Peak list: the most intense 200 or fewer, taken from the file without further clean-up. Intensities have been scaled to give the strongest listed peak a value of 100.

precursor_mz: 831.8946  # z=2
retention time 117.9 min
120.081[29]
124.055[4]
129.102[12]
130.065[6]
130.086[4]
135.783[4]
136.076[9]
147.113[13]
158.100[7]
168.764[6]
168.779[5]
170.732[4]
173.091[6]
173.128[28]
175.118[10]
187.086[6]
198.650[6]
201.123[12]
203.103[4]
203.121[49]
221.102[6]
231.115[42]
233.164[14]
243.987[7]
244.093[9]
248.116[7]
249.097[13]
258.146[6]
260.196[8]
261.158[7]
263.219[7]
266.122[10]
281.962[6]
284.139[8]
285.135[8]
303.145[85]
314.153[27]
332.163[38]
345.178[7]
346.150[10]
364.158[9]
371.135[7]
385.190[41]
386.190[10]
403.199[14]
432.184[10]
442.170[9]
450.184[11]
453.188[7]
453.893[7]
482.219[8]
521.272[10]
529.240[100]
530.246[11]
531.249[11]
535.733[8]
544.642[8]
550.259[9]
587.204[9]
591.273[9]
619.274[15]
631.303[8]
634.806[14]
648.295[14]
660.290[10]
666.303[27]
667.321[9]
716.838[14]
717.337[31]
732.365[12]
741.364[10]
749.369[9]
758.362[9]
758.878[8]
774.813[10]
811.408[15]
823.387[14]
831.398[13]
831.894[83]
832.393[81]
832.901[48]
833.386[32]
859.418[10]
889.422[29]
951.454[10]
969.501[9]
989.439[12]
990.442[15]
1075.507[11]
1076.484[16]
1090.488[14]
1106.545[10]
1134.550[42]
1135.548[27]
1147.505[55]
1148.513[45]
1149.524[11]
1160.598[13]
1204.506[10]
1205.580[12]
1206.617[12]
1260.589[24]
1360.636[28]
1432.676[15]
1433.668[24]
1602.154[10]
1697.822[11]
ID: MVTALGTHWHPEHF
P(correct): 0.99
Close rivals: nothing close
Mods: none; Chemical formula: C77H107N21O19S; Error: -1.6 ppm; Cleavages seen: 12 of 13; From protein: Transforming growth factor beta-1-induced transcript 1 protein (TGFB1I1, O43294)
Explained peaks: [(303.145, "y2"), (432.184, "y3"), (529.240, "y4"), (666.303, "y5"), (989.439, "y7"), (1090.488, "y8"), (1147.505, "y9"), (1260.589, "y10"), (1432.676, "y12"), (716.838, "y12(2+)"), (231.115, "b2"), (332.163, "b3"), (403.199, "b4"), (811.408, "b8"), (1134.550, "b10"), (1360.636, "b12"), (749.369, "b13(2+)"), (285.135, "y2-H2O"), (648.295, "y5-H2O"), (314.153, "b3-H2O"), (385.190, "b4-H2O"), (203.121, "a2"), (823.387, "p-NH3(2+)"), (831.894, "p(2+)"), (173.091, "int TA"), (173.128, "int VT-CO"), (201.123, "int VT"), (346.150, "int HPE-H2O"), (364.158, "int HPE"), (120.081, "imm F"), (386.190, "b4-H2O iso1"), (530.246, "y4 iso1"), (832.393, "p(2+) iso1"), (832.901, "p(2+) iso2"), (1135.548, "b10 iso1"), (1148.513, "y9 iso1"), (1149.524, "y9 iso2"), (1433.668, "y12 iso1")]

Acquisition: In terms of species, the sample is from Homo sapiens. The sample: material: peripheral blood mononuclear cell nuclear extract; treatment: none (nuclear proteome); extract: nuclear extract, FASP digest; method: label-free, SAX fractionation; fraction: SAX pH 6. Fragment ions were generated by HCD.